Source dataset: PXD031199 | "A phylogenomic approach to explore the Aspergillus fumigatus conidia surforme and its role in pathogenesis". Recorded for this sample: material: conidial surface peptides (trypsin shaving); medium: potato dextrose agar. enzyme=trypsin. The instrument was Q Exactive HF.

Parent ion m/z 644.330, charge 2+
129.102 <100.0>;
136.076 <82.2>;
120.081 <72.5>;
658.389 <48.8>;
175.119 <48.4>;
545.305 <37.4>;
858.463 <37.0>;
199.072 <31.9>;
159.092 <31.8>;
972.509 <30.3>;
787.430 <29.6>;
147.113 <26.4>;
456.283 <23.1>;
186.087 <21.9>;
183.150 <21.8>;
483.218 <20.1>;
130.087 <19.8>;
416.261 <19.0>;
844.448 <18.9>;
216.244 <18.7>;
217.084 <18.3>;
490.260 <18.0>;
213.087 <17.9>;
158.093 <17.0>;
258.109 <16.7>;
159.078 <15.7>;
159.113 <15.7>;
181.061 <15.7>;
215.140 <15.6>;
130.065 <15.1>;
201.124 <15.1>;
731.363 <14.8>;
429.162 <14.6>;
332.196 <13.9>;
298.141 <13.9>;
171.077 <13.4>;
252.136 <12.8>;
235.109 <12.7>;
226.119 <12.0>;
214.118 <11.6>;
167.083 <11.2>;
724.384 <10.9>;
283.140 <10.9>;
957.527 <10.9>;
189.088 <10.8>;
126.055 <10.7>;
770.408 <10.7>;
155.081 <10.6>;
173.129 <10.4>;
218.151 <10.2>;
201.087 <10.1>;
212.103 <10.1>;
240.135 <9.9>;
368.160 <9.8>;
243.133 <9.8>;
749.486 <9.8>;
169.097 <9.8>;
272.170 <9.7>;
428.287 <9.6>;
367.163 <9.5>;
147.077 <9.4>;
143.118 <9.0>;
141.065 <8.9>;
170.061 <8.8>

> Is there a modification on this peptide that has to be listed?
Negative.

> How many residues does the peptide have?
Peptide length = 11 residues.

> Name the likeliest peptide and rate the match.
ESVNAEIEQLR
Match confidence: high, 99%
Also possible: nothing close

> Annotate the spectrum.
y1-NH3 (158.093); y1 (175.119); a2 (189.088); b2-H2O (199.072); b2 (217.084); b3-H2O (298.141); y3 (416.261); b5-H2O (483.218); y4 (545.305); y5 (658.389); y6-NH3 (770.408); y6 (787.430); y7 (858.463); y8 (972.509)

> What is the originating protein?
Probable altered inheritance of mitochondria protein 13, mitochondrial (IFM46972_01100, A0A8H3RM71, Aspergillus udagawae), residues 160 to 170 (not unique: other genes encoding it, 3).

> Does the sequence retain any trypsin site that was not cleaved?
Missed cleavages: none.

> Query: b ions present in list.
b2.